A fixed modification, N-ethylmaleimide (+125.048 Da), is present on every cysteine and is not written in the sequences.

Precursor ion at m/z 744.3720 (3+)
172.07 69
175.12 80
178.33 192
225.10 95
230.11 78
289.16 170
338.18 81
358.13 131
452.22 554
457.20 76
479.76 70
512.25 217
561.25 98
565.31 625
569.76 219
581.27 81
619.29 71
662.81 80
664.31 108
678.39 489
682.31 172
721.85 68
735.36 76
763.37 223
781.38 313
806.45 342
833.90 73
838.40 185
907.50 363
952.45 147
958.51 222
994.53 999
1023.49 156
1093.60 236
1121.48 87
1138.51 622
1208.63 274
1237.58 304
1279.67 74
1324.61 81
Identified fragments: 175.12 = y1 +R, 289.16 = y2 +N, 452.22 = y3 +Y, 565.31 = y4 +L, 678.39 = y5 +I, 806.45 = y6 +Q, 907.50 = y7 +T, 994.53 = y8 +S, 1093.60 = y9 +V, 1208.63 = y10 +D, 1279.67 = y11 +A, 225.10 = b2 +SH, 338.18 = b3 +L, 581.27 = b5 +QD, 682.31 = b6 +T, 781.38 = b7 +V, 838.40 = b8 +G, 952.45 = b9 +N, 1023.49 = b10 +A, 512.25 = b10++, 1138.51 = b11 +D, 569.76 = b11++, 1237.58 = b12 +V, 619.29 = b12++, 1324.61 = b13 +S, 662.81 = b13++, 833.90 = b16++ +TQI, 664.31 = b6-H2O, 763.37 = b7-H2O, 1121.48 = b11-NH3, 561.25 = b11-NH3++, 172.07 = internal GN, 230.11 = internal TQ, 358.13 = internal GNAD
Candidate: SHLQDTVGNADVSTQILYNR 99%
Formula: C94H151N29O34
Precursor mass error: -1.6 ppm
Cleavages seen: 17 of 19
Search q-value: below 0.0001
Source protein: Eukaryotic translation initiation factor 3 subunit C (NIP1, A0A511KBN6)
Taxon: Rhodotorula toruloides
Measured neutral mass: 2230.094 Da
Order not shown by the fragments: S1-H2, Q4-D5

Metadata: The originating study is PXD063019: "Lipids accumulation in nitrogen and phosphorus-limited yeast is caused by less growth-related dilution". Organisms in this study: Yarrowia lipolytica and Rhodotorula toruloides. The sample: strain: IFO0880; material: cells; method: label-free data-dependent acquisition, Orbitrap Fusion Lumos. Protease: trypsin. The spectra were recorded with HCD fragmentation.